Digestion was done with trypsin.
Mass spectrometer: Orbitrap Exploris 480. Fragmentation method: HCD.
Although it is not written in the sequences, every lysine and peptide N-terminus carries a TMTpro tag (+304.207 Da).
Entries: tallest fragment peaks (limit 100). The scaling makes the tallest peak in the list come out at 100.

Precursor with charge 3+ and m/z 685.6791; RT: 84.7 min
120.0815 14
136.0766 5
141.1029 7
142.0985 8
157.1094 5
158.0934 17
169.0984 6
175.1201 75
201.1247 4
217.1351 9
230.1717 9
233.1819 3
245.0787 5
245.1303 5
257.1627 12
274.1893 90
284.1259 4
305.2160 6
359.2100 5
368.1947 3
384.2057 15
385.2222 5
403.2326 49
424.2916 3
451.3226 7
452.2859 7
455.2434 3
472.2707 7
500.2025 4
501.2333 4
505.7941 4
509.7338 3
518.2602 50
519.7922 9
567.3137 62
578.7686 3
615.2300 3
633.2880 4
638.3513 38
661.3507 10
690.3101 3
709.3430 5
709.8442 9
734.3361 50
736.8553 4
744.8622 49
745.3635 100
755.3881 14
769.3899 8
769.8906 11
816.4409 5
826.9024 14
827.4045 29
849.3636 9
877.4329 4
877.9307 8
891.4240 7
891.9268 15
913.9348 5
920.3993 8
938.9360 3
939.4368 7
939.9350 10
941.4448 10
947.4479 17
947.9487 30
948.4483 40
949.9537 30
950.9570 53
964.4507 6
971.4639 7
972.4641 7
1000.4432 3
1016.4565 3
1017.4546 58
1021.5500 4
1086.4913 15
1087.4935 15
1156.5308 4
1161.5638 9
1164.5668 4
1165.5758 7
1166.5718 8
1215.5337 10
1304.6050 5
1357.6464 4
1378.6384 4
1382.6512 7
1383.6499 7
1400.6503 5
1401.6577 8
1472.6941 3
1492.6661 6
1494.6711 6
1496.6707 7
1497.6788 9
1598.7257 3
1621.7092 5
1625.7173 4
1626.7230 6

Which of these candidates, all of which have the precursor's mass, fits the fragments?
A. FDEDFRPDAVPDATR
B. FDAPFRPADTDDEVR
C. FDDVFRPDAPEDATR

Result: B, FDAPFRPADTDDEVR. Count of matched b and y ions: 4 for A, 19 for B and 4 for C.

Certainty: 99%
Assignments: 120.0815: F immonium, 141.1029: internal AP-CO, 157.1094: y1-H2O, 158.0934: y1-NH3, 169.0984: internal AP, 175.1201: y1, 217.1351: internal PF-CO, 245.0787: internal DE, 245.1303: internal PF, 257.1627: y2-NH3, 274.1893: y2, 284.1259: internal DAP, 305.2160: intact tag, 385.2222: y3-H2O, 403.2326: y3, 424.2916: a1, 452.2859: b1, 472.2707: internal APFR, 500.2025: internal PADTD, 501.2333: y4-NH3, 518.2602: y4, 519.7922: b6++, 567.3137: b2, 578.7686: y10-NH3++, 615.2300: internal PADTDD, 633.2880: y5, 638.3513: b3, 661.3507: b9++, 709.3430: y12++, 709.8442: y12++ iso1, 734.3361: y6, 744.8622: y13++, 769.3899: b11++, 769.8906: b11++ iso1, 826.9024: b12++, 849.3636: y7, 891.4240: b13++, 920.3993: y8, 1017.4546: y9, 1021.5500: b6-NH3, 1156.5308: y10-NH3, 1400.6503: y12-NH3, 1401.6577: y12-NH3 iso1